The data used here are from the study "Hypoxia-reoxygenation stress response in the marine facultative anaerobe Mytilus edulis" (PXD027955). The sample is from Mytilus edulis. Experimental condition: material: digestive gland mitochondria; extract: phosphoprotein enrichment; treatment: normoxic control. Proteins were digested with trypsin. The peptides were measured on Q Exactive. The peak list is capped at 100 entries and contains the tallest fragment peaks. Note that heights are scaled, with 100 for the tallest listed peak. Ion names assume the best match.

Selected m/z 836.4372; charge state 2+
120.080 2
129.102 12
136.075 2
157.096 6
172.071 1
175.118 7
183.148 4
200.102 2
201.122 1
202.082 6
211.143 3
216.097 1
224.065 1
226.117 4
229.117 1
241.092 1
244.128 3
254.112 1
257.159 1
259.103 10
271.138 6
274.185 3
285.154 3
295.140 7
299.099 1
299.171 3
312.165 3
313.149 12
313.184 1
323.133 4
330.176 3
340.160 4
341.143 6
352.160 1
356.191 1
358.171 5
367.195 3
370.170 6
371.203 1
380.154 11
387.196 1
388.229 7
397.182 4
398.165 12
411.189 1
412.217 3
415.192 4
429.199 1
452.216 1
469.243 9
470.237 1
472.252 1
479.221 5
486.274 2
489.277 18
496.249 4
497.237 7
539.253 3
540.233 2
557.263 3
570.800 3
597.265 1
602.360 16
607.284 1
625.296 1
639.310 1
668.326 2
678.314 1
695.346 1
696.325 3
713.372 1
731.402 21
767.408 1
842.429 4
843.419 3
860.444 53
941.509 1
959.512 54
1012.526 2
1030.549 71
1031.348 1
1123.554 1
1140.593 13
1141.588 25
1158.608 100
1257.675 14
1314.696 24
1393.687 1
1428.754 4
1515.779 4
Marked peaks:
mz,ion
129.102,a2
157.096,b2
172.071,int. NG
175.118,y1
200.102,int. QA
201.122,int. VE-CO
202.082,int. SN
216.097,int. TN
226.117,b3-H2O
229.117,int. VE
241.092,int. SNG-H2O
244.128,b3
257.159,y2-NH3
259.103,int. SNG
271.138,int. NGV
274.185,y2
285.154,int. GVQ
299.171,int. VQA
330.176,a4
340.160,b4-H2O
341.143,b4-NH3
356.191,int. GVQA
358.171,b4
371.203,y3-NH3
387.196,a5
388.229,y3
397.182,b5-H2O
398.165,b5-NH3
415.192,b5
429.199,int. AVEE
472.252,y4-NH3
489.277,y4
496.249,b6-H2O
497.237,b6-NH3
570.800,y10-H2O²⁺
602.360,y5
625.296,b7-NH3
695.346,b8-H2O
696.325,b8-NH3
731.402,y6
842.429,y7-H2O
843.419,y7-NH3
860.444,y7
941.509,y8-H2O
959.512,y8
1030.549,y9
1140.593,y10-H2O
1141.588,y10-NH3
1158.608,y10
1257.675,y11
1314.696,y12
1515.779,y14
Proposed peptides:
  GVSNGVQAVEEITNVR: 99%
Modified residues: none
Molecular formula: C69H118N22O26
Theoretical neutral mass: 1670.8588 Da
Mass error: +0.6 ppm
Intensity explained: 83%
Backbone bonds with an ion: 14 of 15
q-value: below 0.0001
Protein match: SLC9A3R1 (MEDL_3036, A0A8S3PUB7)
Location: 307-322
Observed mass: 1670.860 Da
Residues whose order the peaks leave open: G1-V2